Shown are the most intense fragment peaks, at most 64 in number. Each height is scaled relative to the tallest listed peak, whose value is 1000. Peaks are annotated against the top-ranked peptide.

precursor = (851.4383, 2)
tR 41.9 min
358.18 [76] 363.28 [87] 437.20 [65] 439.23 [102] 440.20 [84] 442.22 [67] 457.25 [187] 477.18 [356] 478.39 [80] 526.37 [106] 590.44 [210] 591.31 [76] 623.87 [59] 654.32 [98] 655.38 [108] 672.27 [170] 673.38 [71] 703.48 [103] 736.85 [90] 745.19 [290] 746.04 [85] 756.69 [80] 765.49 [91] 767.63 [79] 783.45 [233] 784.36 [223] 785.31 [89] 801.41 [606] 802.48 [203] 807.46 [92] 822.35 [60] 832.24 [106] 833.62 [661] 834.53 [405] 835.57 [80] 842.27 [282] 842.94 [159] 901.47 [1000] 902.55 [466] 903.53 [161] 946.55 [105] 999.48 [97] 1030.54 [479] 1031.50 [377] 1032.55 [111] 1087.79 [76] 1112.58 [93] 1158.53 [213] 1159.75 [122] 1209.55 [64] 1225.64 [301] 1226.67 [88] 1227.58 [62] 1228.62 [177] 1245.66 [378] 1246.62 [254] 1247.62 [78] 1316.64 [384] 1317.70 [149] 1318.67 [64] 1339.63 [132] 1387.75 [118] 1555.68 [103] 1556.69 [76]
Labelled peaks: 358.18: a4 | 363.28: y3 | 439.23: b5-H2O | 442.22: y8-H2O(2+) | 457.25: b5 | 477.18: y4 | 526.37: b6-H2O | 590.44: y5 | 591.31: y5 M+1 | 654.32: b7-H2O | 655.38: b7-NH3 | 672.27: b7 | 673.38: b7 M+1 | 703.48: y6 | 745.19: y14(2+) | 783.45: b8-H2O | 801.41: b8 | 802.48: b8 M+1 | 842.27: parent-H2O(2+) | 901.47: y8 | 902.55: y8 M+1 | 999.48: b10 | 1030.54: y9 | 1031.50: y9 M+1 | 1112.58: b11 | 1158.53: y10 | 1225.64: b12 | 1226.67: b12 M+1 | 1228.62: y11-NH3 | 1245.66: y11 | 1246.62: y11 M+1 | 1316.64: y12 | 1317.70: y12 M+1 | 1339.63: b13 | 1387.75: y13 | 1555.68: b15 | 1556.69: b15 M+1
Putative peptide: VNTAASQEPTLLNSEK
Estimated probability: 99%
Modifications: none
Molecular formula: C71H120N20O28
Mass error: +2.3 ppm
Intensity explained: 71%
Neutral mass: 1700.862 Da

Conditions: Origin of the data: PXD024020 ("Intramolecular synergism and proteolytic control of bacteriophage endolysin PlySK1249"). The study covers Streptococcus agalactiae FSL S3-026 and Streptococcus dysgalactiae subsp. equisimilis SK1249. The enzyme used for digestion was trypsin. Expect fragment mass errors of up to 0.5 m/z.